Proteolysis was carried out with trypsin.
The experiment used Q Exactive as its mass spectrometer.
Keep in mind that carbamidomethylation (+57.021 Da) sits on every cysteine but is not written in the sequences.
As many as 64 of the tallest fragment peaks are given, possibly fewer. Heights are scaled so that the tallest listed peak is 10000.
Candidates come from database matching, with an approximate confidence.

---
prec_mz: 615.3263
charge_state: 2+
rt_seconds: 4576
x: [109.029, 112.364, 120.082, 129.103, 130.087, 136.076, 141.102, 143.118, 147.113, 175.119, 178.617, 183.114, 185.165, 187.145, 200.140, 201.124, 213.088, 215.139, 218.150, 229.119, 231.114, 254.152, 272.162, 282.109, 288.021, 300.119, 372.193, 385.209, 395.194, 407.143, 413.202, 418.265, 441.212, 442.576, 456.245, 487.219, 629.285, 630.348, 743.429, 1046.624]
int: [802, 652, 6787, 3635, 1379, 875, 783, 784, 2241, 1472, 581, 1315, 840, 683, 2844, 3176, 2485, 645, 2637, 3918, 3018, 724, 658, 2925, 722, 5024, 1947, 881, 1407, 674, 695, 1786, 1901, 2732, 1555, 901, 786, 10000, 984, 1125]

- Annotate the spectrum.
  imm(F)	120.082
y1-H2O	129.103
y1-NH3	130.087
y1	147.113
y2-H2O	200.140
y2-NH3	201.124
int. PD	213.088
y2	218.150
int. LD	229.119
a2	231.114
int. SIA-H2O	254.152
int. SIA	272.162
int. PDS-H2O	282.109
int. PDS	300.119
b3	372.193
int. IPDS	413.202
y4	418.265
b4	487.219
y6	630.348
y7	743.429

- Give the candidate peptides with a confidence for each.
  [Gln->pyro-Glu]-QFLDIPDSIAK, 99%

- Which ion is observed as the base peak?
  The peak at m/z 630.348 is the ion y6, which here means the last 6 residues (PDSIAK), charge 1+.

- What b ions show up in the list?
  b3 and b4.

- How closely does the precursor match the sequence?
  The expected m/z is 615.3243, making the error +3.3 ppm.